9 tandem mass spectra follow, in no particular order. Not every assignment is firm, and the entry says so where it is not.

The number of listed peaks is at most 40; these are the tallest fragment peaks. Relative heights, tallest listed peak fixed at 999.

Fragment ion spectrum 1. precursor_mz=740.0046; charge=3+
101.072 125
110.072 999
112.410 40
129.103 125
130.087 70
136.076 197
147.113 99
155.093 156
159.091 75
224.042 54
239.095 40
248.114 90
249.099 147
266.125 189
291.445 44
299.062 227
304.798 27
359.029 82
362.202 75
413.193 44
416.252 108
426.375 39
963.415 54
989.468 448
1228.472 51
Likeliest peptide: HQFTYASAGHEPGFYYSQK
ID confidence: 0.90
Runners-up: nothing close
Mass error: +0.2 ppm
Share of listed intensity explained: 72%
Protein match: Phosphoserine phosphatase RsbU (rsbU, P40399)
Observed mass: 2216.992 Da
Annotation: 101.07 is imm. Q, 110.07 is imm. H, 129.10 is y1-H2O+, 130.09 is y1-NH3+, 136.08 is imm. Y, 147.11 is y1+, 248.11 is b2-H2O+, 249.10 is b2-NH3+, 266.13 is b2+, 362.20 is y3+, 413.19 is b3+, 989.47 is y8+

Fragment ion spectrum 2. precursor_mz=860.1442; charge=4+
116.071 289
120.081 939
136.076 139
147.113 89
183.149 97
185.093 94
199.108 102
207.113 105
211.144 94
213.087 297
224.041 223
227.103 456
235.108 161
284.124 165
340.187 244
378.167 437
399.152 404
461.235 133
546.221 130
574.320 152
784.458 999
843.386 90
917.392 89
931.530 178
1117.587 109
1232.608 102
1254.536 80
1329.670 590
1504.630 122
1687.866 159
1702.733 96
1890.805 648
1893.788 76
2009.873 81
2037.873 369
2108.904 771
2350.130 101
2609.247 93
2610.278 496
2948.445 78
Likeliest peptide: C[+71.0371]VEHYFKHEEMPTMGFAPDADFPIINAEK
ID confidence: 0.90
Runners-up: nothing close
Protein match: Putative dipeptidase YtjP (ytjP, O34944)
Observed mass: 3436.548 Da
Annotation: 120.08 is imm. F, 136.08 is imm. Y, 147.11 is y1+, 183.15 is int. PI-CO, 185.09 is int. PD-CO, 199.11 is int. PT, 211.14 is int. PI, 213.09 is int. PD, 284.12 is int. APD, 399.15 is int. PDAD, 461.24 is y4+, 546.22 is int. PDADF, 574.32 is y5+, 784.46 is y7+, 917.39 is b14++, 931.53 is y8+, 1117.59 is y10+, 1232.61 is y11+, 1329.67 is y12+, 1504.63 is b11+, 1702.73 is b13+, 1890.81 is b15+, 2009.87 is a16+, 2037.87 is b16+, 2108.90 is b17+

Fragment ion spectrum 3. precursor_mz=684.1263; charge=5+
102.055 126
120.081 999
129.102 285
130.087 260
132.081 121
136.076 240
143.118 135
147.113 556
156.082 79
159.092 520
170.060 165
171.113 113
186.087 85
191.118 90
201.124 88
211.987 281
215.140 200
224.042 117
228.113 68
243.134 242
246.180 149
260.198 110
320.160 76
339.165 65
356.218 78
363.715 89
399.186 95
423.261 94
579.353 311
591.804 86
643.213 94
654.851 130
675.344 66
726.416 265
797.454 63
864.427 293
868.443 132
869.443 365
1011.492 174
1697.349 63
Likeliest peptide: WC[+71.0371]GANGIDKVETLSDHRDMSFGEAFGVYIK
ID confidence: 0.60
Runners-up: other, probability 0.40
Observed mass: 3415.595 Da
Annotation: 102.06 is imm. E, 120.08 is imm. F, 129.10 is y1-H2O+, 130.09 is y1-NH3+, 136.08 is imm. Y, 143.12 is int. GI-CO, 147.11 is y1+, 159.09 is imm. W, 171.11 is int. GI, 186.09 is int. AN, 201.12 is int. LS, 215.14 is int. TL, 260.20 is y2+, 320.16 is int. GVY, 363.72 is y6++, 423.26 is y3+, 579.35 is y5+, 726.42 is y6+, 797.45 is y7+

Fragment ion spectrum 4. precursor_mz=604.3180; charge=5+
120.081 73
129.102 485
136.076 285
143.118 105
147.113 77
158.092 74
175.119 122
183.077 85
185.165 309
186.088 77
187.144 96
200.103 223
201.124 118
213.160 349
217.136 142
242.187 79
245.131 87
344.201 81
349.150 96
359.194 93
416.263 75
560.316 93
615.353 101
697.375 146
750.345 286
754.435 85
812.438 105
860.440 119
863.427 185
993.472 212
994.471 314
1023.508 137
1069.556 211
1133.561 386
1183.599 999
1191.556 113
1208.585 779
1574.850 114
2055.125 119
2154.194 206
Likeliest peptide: RLGVRGDWENPYVTLKPEYEAQQIR
ID confidence: 0.90
Runners-up: nothing close
Mass error: +0.6 ppm
Share of listed intensity explained: 31%
Protein match: Isoleucine--tRNA ligase (ileS, Q45477)
Observed mass: 3016.554 Da
Annotation: 136.08 is imm. Y, 158.09 is y1-NH3+, 175.12 is y1+, 416.26 is y3+, 615.35 is y5+, 754.44 is b7+, 1069.56 is b9+, 1133.56 is y9+, 1183.60 is b10+, 1574.85 is y13+

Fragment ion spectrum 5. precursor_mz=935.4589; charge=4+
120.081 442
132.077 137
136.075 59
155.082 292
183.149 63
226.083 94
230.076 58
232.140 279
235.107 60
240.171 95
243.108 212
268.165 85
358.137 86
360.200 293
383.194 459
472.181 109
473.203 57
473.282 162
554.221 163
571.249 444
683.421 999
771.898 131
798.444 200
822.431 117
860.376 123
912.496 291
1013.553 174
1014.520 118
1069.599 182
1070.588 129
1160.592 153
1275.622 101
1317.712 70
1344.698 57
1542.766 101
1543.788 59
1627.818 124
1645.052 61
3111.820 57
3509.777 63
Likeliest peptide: NQDNVFAETEQVAFHPGNVVPGIDFTNDPLLQGR
ID confidence: 0.90
Runners-up: nothing close
Mass error: -0.2 ppm
Share of listed intensity explained: 77%
Protein match: Catalase-2 (katE, P42234)
Observed mass: 3737.806 Da
Annotation: 120.08 is imm. F, 155.08 is int. PG, 226.08 is b2-NH3+, 230.08 is int. DN, 232.14 is y2+, 243.11 is b2+, 268.17 is int. PGI, 358.14 is b3+, 360.20 is y3+, 383.19 is int. PGID, 472.18 is b4+, 473.28 is y4+, 554.22 is b5-NH3+, 571.25 is b5+, 683.42 is y6+, 771.90 is y14++, 798.44 is y7+, 912.50 is y8+, 1013.55 is y9+, 1160.59 is y10+, 1275.62 is y11+, 1542.77 is y14+

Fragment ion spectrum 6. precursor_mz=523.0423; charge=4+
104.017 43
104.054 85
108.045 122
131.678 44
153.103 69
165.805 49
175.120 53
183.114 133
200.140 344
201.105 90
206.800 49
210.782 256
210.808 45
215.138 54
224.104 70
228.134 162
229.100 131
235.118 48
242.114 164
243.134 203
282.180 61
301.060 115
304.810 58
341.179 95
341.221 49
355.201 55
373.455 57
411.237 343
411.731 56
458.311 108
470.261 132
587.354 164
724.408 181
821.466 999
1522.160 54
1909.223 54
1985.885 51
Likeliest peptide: NLIEVPMVGTTIPHEIIGR
ID confidence: 0.90
Runners-up: nothing close
Mass error: -0.0 ppm
Share of listed intensity explained: 65%
Protein match: Small ribosomal subunit protein uS5 (rpsE, P21467)
Observed mass: 2088.140 Da
Annotation: 104.05 is imm. M, 175.12 is y1+, 200.14 is a2+, 201.11 is int. PM-CO, 215.14 is int. TI, 228.13 is b2+, 229.10 is int. PM, 235.12 is int. PH, 243.13 is int. IE, 341.22 is b3+, 411.24 is y7++, 458.31 is y4+, 470.26 is b4+, 587.35 is y5+, 724.41 is y6+, 821.47 is y7+

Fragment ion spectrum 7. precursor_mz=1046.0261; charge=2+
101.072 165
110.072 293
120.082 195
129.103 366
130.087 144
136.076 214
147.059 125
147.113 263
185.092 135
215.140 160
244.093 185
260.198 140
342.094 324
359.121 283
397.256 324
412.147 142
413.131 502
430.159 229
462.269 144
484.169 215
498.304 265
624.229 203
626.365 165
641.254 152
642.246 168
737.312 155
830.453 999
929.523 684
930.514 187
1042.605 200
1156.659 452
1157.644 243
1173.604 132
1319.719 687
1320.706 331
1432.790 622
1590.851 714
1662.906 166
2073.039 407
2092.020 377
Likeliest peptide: QDDAAGTLYNIVGFQTHLK
ID confidence: 0.99
Runners-up: nothing close
Mass error: -2.7 ppm
Share of listed intensity explained: 78%
Protein match: Methylenetetrahydrofolate--tRNA-(uracil-5-)-methyltransferase TrmFO (trmFO, P39815)
Observed mass: 2090.038 Da
Annotation: 101.07 is a1+, 110.07 is imm. H, 120.08 is imm. F, 129.10 is y1-H2O+, 130.09 is y1-NH3+, 136.08 is imm. Y, 147.11 is y1+, 215.14 is int. TL, 244.09 is b2+, 260.20 is y2+, 342.09 is b3-NH3+, 359.12 is b3+, 397.26 is y3+, 412.15 is b4-H2O+, 413.13 is b4-NH3+, 430.16 is b4+, 484.17 is b5-NH3+, 498.30 is y4+, 626.37 is y5+, 641.25 is b7-H2O+, 642.25 is b7-NH3+, 830.45 is y7+, 929.52 is y8+, 1042.61 is y9+, 1156.66 is y10+, 1319.72 is y11+, 1432.79 is y12+, 1590.85 is y14+

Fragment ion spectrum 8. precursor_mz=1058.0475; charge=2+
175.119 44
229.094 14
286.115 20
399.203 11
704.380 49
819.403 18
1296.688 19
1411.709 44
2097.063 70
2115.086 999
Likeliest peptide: NNGLIALSLREDDELMGVR
ID confidence: 0.90
Runners-up: nothing close
Mass error: +0.7 ppm
Share of listed intensity explained: 95%
Protein match: DNA gyrase subunit A (gyrA, P05653)
Observed mass: 2114.080 Da
Annotation: 175.12 is y1+, 229.09 is b2+, 286.12 is b3+, 399.20 is b4+, 704.38 is y6+, 819.40 is y7+, 1296.69 is b12+, 1411.71 is b13+, 2115.09 is p+

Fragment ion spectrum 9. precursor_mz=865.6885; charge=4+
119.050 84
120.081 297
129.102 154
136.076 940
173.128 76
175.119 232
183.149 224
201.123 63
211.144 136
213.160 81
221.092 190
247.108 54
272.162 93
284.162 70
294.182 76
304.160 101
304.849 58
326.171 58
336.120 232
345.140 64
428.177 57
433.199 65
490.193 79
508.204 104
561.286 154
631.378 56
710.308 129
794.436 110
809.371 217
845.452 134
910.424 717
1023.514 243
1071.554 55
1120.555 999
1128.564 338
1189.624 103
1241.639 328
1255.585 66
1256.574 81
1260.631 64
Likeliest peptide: YGDTAVLSTATASKEPKPLDFFPLTVNYEER
ID confidence: 0.90
Runners-up: nothing close
Mass error: +0.1 ppm
Share of listed intensity explained: 72%
Protein match: Polyribonucleotide nucleotidyltransferase (pnp, P50849)
Observed mass: 3458.725 Da
Annotation: 120.08 is imm. F, 136.08 is imm. Y, 173.13 is int. LS-CO, 175.12 is y1+, 183.15 is int. PL-CO, 201.12 is int. LS, 211.14 is int. PL, 213.16 is int. VL, 221.09 is b2+, 272.16 is int. TAV, 304.16 is y2+, 326.17 is int. PLD, 336.12 is b3+, 345.14 is int. GDTA, 433.20 is y3+, 490.19 is b5-H2O+, 508.20 is b5+, 710.31 is y5+, 809.37 is y6+, 910.42 is y7+, 1023.51 is y8+, 1120.56 is y9+

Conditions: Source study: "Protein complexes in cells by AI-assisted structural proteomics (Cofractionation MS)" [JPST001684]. Organism(s): Bacillus subtilis subsp. subtilis str. 168. The enzyme used for digestion was trypsin. Instrument of acquisition: Q Exactive.